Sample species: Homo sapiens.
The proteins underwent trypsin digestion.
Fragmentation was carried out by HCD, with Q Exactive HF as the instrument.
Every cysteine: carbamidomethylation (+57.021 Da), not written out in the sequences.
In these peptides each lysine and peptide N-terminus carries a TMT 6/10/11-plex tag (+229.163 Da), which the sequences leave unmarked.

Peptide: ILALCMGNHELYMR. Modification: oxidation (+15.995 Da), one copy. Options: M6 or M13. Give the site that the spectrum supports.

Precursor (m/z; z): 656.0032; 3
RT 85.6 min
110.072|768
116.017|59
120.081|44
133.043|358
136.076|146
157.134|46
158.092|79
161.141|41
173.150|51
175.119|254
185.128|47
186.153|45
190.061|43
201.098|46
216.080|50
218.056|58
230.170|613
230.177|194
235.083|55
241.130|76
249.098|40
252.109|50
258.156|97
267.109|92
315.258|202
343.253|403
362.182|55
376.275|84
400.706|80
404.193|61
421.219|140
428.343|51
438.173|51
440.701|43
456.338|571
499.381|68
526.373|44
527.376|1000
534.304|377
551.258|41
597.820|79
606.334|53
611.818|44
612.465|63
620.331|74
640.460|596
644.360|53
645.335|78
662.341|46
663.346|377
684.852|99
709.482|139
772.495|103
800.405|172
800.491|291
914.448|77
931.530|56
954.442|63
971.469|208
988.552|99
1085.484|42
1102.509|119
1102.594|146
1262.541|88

So it is M13: ILALCMGNHELYM(ox)R. b10++ at 684.852, b7+ at 988.552 and b8+ at 1102.594 can be matched with the modification on M13, but not with it on M6.

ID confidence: 0.99
Assignments: imm H at 110.07; imm C(cam) at 133.04; imm Y at 136.08; int(LA-CO) at 157.13; y1-NH3+ at 158.09; y1+ at 175.12; int(LA) at 185.13; tag ion at 230.17; int(HE-H2O) at 249.10; int(NH) at 252.11; y2-CH4SO+ at 258.16; int(HE) at 267.11; a1+ at 315.26; b1+ at 343.25; y3-CH4SO+ at 421.22; a2+ at 428.34; int(GNHE) at 438.17; b2+ at 456.34; a3+ at 499.38; b3+ at 527.38; y4-CH4SO+ at 534.30; b9-NH3++ at 611.82; a4+ at 612.47; b9++ at 620.33; b4+ at 640.46; y5-CH4SO+ at 663.35; b10++ at 684.85; a5+ at 772.50; y6-CH4SO+ at 800.41; b5+ at 800.49; y7-CH4SO+ at 914.45; b6+ at 931.53; y8-CH4SO+ at 971.47; b7+ at 988.55; y9-CH4SO+ at 1102.51; b8+ at 1102.59; y10-CH4SO+ at 1262.54